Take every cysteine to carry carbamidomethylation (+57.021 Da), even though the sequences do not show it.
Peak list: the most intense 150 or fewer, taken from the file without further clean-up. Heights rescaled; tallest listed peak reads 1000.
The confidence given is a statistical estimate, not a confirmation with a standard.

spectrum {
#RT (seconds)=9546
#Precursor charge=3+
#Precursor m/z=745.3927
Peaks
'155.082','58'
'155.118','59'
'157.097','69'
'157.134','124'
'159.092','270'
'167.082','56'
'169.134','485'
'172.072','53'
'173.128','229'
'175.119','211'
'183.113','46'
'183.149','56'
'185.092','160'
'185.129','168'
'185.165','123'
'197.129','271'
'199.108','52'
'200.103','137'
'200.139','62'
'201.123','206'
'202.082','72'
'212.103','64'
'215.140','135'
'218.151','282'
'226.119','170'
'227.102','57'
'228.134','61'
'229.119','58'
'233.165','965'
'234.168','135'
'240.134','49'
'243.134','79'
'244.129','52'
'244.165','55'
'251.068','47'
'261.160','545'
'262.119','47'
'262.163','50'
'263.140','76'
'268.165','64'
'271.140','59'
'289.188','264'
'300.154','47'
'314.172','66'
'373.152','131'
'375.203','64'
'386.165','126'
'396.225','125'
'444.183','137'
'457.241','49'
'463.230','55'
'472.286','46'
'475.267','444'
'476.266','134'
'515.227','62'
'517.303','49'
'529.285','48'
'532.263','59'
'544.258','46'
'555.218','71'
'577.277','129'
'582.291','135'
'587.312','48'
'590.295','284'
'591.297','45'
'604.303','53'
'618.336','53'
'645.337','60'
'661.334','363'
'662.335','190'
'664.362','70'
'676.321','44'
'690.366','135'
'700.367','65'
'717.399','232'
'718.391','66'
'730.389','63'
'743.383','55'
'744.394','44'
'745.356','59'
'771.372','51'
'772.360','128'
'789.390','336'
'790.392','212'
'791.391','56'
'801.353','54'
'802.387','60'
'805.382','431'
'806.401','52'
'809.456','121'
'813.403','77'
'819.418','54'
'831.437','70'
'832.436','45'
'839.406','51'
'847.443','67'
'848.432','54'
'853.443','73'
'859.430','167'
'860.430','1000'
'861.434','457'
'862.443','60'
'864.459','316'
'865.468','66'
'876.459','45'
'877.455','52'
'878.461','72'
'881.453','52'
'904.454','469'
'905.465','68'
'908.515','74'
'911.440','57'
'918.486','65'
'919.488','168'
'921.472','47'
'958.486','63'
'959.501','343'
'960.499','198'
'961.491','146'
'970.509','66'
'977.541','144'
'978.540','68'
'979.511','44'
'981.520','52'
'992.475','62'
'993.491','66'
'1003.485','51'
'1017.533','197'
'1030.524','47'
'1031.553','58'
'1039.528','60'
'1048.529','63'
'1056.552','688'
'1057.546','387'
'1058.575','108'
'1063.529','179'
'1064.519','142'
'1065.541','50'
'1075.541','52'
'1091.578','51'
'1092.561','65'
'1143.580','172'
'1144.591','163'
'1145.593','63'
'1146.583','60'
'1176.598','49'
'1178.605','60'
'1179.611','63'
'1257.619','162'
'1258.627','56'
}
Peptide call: LFVDKNFINSPVAQADWAAK (very high, 99%)
Chemical formula: C104H156N26O29
Precursor error: +1.4 ppm
Protein: Myosin-11 (MYH11, P35749)
Species: Homo sapiens
Identified fragments:
- 218.151: y2 +AK
- 289.188: y3 +A
- 475.267: y4 +W
- 590.295: y5 +D
- 661.334: y6 +A
- 789.390: y7 +Q
- 860.430: y8 +A
- 959.501: y9 +V
- 1056.552: y10 +P
- 1143.580: y11 +S
- 1257.619: y12 +N
- 261.160: b2 +LF
- 717.399: b6
- 864.459: b7 +F
- 977.541: b8 +I
- 1091.578: b9 +N
- 1178.605: b10 +S
- 200.139: y2-H2O
- 201.123: y2-NH3
- 771.372: y7-H2O
- 772.360: y7-NH3
- 1039.528: y10-NH3
- 457.241: b4-H2O
- 700.367: b6-NH3
- 847.443: b7-NH3
- 233.165: a2
- 157.097: internal SP-CO
- 167.082: internal SP-H2O
- 169.134: internal PV-CO
- 185.092: internal SP
- 197.129: internal PV
- 200.103: internal AQ
- 202.082: internal NS
- 228.134: internal IN
- 244.129: internal DK
- 262.119: internal NF
- 268.165: internal PVA
- 271.140: internal AQA
- 373.152: internal ADW
- 375.203: internal NFI
- 386.165: internal AQAD
- 396.225: internal PVAQ
- 582.291: internal PVAQAD
- 159.092: imm(W)
- 234.168: a2 iso1
- 262.163: b2 iso1
- 476.266: y4 iso1
- 591.297: y5 iso1
- 662.335: y6 iso1
- 790.392: y7 iso1
- 791.391: y7 iso2
- 861.434: y8 iso1
- 862.443: y8 iso2
- 865.468: b7 iso1
- 960.499: y9 iso1
- 978.540: b8 iso1
- 1144.591: y11 iso1
- 1145.593: y11 iso2
- 1179.611: b10 iso1
- 1258.627: y12 iso1

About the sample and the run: Species of origin: Homo sapiens. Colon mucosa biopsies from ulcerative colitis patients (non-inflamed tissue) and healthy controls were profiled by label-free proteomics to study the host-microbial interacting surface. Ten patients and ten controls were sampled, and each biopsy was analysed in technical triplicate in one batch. Sample conditions: material: colon mucosa biopsy (sigmoid); clinical group: ulcerative colitis (non-inflamed tissue); method: nanoLC C18, Q Exactive Plus, positive DDA, label-free. The experiment used HCD for fragmentation.